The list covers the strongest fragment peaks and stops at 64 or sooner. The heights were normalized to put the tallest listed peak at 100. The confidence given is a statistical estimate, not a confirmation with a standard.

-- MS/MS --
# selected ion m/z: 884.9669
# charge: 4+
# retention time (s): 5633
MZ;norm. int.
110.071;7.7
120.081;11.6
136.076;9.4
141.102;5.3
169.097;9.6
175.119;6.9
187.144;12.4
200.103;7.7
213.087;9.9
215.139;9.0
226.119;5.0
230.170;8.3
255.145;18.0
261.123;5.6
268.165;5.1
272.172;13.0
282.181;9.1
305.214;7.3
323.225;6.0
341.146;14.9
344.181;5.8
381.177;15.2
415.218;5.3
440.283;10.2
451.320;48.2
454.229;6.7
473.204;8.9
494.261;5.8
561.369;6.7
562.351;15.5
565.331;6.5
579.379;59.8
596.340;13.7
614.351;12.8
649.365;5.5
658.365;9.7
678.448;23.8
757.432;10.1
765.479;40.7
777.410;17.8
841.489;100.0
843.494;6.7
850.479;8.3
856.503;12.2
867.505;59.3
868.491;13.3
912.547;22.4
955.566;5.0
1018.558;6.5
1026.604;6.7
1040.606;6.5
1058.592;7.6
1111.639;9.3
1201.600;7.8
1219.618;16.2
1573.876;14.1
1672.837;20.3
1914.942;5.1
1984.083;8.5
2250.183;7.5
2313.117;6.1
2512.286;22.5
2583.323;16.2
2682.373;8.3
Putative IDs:
- [+304.2071]-TLEAYYSSPQDLPYPDPAIAQFSVQK[+304.2071]	90%
Mods: a TMTpro tag on the N-terminus and a TMTpro tag on K26; Formula: C151[13C]14H248N32[15N]4O49; Monoisotopic mass: 3535.8372 Da; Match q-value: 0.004; From protein: Heat shock 70 kDa protein 4 (Hspa4, O88600); Protein positions: 441-466; Protein's organism: Rattus norvegicus; Measured neutral mass: 3535.838 Da; Termini: one end was not made by the enzyme; Residues the ladder does not order: T1-S8, P9-L12, P13-A18
Fragment ions: 579.379: y2+, 451.320: y1+, 765.479: y4+, 678.448: y3+, 912.547: y5+, 1672.837: b12+, 1219.618: b8+, 562.351: y2-NH3+, 381.177: int(PDPA), 341.146: int(PQD), 120.081: Imm-F, 136.076: Imm-Y, 1111.639: y7+, 282.181: int(PAI), 473.204: int(PYPD), 1201.600: b8-H2O+, 305.214: cleaved tag, 561.369: y2-H2O+, 454.229: int(PQDL), 1040.606: y6+, 2313.117: b18+, 494.261: int(PDPAI), 1914.942: b14-H2O+

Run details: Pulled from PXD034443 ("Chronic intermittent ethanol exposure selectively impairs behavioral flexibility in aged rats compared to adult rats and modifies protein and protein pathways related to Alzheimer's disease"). Sample organism: Rattus norvegicus. Experimental condition: material: hippocampus; time: young adult (8 weeks old at start); tmt mix: ethanol gavage and water gavage rats; fraction: 4. Peptides were generated by digestion with trypsin. The mass spectrometer was Q Exactive HF.